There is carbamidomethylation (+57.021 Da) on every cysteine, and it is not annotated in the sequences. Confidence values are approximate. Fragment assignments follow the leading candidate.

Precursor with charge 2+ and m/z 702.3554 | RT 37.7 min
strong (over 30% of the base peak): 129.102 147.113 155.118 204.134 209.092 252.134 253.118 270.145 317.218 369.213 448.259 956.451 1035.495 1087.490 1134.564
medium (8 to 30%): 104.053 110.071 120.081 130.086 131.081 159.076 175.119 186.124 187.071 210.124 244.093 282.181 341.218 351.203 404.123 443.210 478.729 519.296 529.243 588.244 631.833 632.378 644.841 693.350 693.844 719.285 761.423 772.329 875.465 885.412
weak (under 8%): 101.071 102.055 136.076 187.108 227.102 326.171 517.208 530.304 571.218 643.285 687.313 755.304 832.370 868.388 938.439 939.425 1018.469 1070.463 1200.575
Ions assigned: 102.055 [Imm-E]; 104.053 [Imm-M]; 129.102 [y1-H2O]; 130.086 [y1-NH3]; 147.113 [y1]; 186.124 [y2-H2O]; 187.108 [y2-NH3]; 204.134 [y2]; 244.093 [int NE]; 252.134 [b2-H2O]; 253.118 [b2-NH3]; 270.145 [b2]; 317.218 [y3]; 341.218 [a3]; 351.203 [b3-H2O]; 369.213 [b3]; 404.123 [int CNE]; 443.210 [b7²⁺]; 448.259 [y4]; 478.729 [b8²⁺]; 517.208 [int CNEL]; 519.296 [y5]; 529.243 [b4]; 631.833 [y11²⁺]; 632.378 [y6]; 643.285 [b5]; 693.350 [parent-H2O²⁺]; 693.844 [parent-NH3²⁺]; 755.304 [b6-NH3]; 761.423 [y7]; 772.329 [b6]; 868.388 [b7-NH3]; 875.465 [y8]; 885.412 [b7]; 938.439 [b8-H2O]; 939.425 [b8-NH3]; 956.451 [b8]; 1018.469 [y9-NH3]; 1035.495 [y9]; 1070.463 [b9-NH3]; 1087.490 [b9]; 1134.564 [y10]; 1200.575 [b10]
What it could be:
* [+26.0157]-DKVCNELAMLGK: 85%
Theoretical neutral mass: 1402.6949 Da; Mass error: +1.0 ppm; Bond coverage: 11 of 11; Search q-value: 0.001; Observed mass: 1402.696 Da; Order not shown by the fragments: none

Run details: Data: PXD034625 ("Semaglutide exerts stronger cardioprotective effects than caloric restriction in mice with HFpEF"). The specimen is from Mus musculus. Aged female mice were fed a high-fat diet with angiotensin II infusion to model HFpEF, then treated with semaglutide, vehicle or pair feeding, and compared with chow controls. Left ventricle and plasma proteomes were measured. Sample conditions: material: blood plasma. Enzyme: trypsin. Fragmentation technique: HCD.